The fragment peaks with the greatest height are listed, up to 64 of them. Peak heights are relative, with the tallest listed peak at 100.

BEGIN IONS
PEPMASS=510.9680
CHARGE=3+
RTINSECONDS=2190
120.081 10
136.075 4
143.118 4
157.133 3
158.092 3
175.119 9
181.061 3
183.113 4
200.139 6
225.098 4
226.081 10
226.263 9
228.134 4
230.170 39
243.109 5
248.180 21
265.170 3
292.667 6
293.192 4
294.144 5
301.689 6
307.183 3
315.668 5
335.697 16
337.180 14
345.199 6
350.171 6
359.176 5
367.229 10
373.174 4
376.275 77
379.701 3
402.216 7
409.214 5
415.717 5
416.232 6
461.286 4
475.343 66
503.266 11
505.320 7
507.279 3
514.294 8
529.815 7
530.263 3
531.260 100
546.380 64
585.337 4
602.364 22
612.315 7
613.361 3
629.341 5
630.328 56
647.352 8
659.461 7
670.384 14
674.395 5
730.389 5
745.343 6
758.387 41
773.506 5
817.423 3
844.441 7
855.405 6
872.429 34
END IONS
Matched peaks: [(376.275, "y(1) +K[TMT6plex]"), (475.343, "y(2) +V"), (546.380, "y(3) +A"), (659.461, "y(4) +L"), (773.506, "y(5) +N"), (345.199, "b(1) +[TMT6plex]-N[Deamidated]"), (402.216, "b(2) +G"), (531.260, "b(3) +E"), (630.328, "b(4) +V"), (758.387, "b(5) +Q"), (872.429, "b(6) +N"), (585.337, "y(9)-NH3^2"), (612.315, "b(4)-H2O"), (855.405, "b(6)-NH3"), (503.266, "a(3)"), (730.389, "a(5)"), (200.139, "int. VQ-CO"), (228.134, "int. VQ"), (243.109, "int. QN"), (230.170, "intact tag")]
Peptide matches: {"[TMT6plex]-N[Deamidated]GEVQNLAVK[TMT6plex]": "99%"}
Modified residues: a TMT 6/10/11-plex tag on the N-terminus, deamidation on N1 and a TMT 6/10/11-plex tag on K10 | Chemical formula: C61[13C]8H117N15[15N]2O21 | Calculated monoisotopic mass: 1529.8819 Da | Mass error: +0.2 ppm | Intensity explained: 65% | Measured neutral mass: 1529.882 Da

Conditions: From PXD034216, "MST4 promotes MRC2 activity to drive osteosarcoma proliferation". The sample analysed here came from Homo sapiens. Sample conditions: strain: SaOS-2; material: osteosarcoma cells; tmt mix: MST4 overexpression and empty vector control, three replicates each. For digestion, trypsin was used. The spectra come from Orbitrap Fusion, and fragmentation was by HCD.